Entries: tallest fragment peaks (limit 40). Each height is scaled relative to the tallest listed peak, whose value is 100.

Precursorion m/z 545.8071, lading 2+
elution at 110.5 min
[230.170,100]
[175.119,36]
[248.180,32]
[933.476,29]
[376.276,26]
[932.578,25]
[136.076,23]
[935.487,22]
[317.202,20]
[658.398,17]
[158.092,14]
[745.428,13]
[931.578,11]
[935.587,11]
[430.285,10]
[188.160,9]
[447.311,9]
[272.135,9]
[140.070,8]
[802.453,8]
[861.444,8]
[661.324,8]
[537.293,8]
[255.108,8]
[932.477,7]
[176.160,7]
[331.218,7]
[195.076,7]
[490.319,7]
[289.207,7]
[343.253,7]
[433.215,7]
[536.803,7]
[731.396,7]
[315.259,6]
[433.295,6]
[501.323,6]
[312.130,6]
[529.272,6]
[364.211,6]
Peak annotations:
mz,ion
175.119,y1 +R
433.215,y4 +SGN
661.324,y6 +DL
317.202,b1 +(+229.16)-S
430.285,b2 +L
658.398,b4 +DL
745.428,b5 +S
802.453,b6 +G
158.092,y1-NH3
272.135,y2-NH3
529.272,y5-NH3
289.207,a1
536.803,prec-H2O^2
537.293,prec-NH3^2
230.170,intact tag
Possible sequences:
#1 (+229.16)-SLDLSGNR	high, 99%
Modifications: a TMT 6/10/11-plex tag on the N-terminus | Molecular formula: C42[13C]4H80N13[15N]O16 | Calculated mass: 1089.5981 Da | Bonds covered: 6 of 7 | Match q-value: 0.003 | From protein: Podocan (PODN, Q7Z5L7) | Organism: Homo sapiens | Neutral mass: 1089.600 Da | Order not fixed by the main ion series: D3-L4

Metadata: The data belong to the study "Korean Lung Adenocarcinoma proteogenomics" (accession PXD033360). Species of origin: Homo sapiens. Sample details: material: lung tissue; clinical group: never-smoker lung adenocarcinoma without EGFR or ALK alteration; extract: tryptic peptides, high-pH reversed-phase fraction, global proteome; fraction: 18. The protein sample was treated with trypsin for digestion. Run on Q Exactive, fragmented with HCD.